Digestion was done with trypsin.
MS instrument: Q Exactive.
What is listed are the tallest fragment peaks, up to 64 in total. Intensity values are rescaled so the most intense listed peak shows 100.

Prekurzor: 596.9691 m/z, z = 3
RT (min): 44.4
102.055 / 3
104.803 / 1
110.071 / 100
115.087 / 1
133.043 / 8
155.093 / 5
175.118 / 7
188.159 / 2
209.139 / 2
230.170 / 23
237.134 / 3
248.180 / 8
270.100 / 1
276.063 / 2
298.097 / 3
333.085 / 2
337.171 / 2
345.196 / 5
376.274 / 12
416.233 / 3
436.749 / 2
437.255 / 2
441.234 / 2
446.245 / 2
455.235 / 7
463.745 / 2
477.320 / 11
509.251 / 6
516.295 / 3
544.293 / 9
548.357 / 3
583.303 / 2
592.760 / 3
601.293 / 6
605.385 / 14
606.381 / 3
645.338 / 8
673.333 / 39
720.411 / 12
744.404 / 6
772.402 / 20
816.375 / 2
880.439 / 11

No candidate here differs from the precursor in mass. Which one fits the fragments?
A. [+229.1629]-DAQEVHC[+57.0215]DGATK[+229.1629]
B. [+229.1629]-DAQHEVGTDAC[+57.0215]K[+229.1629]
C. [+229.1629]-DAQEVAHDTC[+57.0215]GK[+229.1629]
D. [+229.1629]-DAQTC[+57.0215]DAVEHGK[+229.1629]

Candidate A. b and y ions matched to peaks: 14 for A, 6 for B, 7 for C and 5 for D.

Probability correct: 0.99
Interpreted peaks: immonium E = 102.055, immonium H = 110.071, immonium C(cam) = 133.043, internal VH-CO = 209.139, cleaved tag = 230.170, internal VH = 237.134, internal HC[+57.0215]-CO = 270.100, internal C[+57.0215]D = 276.063, internal HC[+57.0215] = 298.097, internal C[+57.0215]DG = 333.085, b1 = 345.196, y1 = 376.274, b2 = 416.233, b6^2 = 455.235, y2 = 477.320, y7^2 = 509.251, a3 = 516.295, b3 = 544.293, y3 = 548.357, b8^2 = 592.760, y4 = 605.385, a4 = 645.338, b4 = 673.333, y5 = 720.411, a5 = 744.404, b5 = 772.402, y6 = 880.439